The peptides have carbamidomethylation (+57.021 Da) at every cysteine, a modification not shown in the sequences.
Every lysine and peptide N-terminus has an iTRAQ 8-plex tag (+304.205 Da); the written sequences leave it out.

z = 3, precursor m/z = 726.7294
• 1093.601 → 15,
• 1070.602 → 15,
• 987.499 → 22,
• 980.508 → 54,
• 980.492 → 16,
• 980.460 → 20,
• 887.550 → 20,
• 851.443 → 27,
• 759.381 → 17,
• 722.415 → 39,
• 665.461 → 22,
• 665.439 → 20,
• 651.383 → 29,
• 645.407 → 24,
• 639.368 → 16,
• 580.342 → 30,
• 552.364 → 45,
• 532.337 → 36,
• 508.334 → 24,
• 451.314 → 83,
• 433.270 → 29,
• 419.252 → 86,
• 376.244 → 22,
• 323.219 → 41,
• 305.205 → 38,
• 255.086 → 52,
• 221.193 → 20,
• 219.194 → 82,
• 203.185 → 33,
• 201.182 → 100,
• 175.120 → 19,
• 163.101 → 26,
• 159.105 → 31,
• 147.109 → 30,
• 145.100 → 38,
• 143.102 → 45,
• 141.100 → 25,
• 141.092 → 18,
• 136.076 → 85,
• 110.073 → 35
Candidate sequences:
1) QFAAEEISSM[Oxidation]VLTK (99%)
PTMs: oxidation on M10
Molecular formula: C82[13C]14H160N22[15N]2O30S
Calculated monoisotopic mass: 2177.1863 Da
Error: -9.2 ppm
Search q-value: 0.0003
Organism: Arachis hypogaea
Peak annotations: y1+ 451.314, y2+ 552.364, y3+ 665.439, b1+ 433.270, b2+ 580.342, b3+ 651.383, b4+ 722.415, b5+ 851.443, b6+ 980.492, b7+ 1093.601

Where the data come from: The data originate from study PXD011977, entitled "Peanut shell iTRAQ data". Taxonomy: Arachis hypogaea. Sample conditions: run type: fraction series; material: shell; extract: high-pH reversed-phase peptide fraction; itraq channels: mixed treatment conditions. Digestion protease: trypsin. Acquisition instrument: TripleTOF 5600.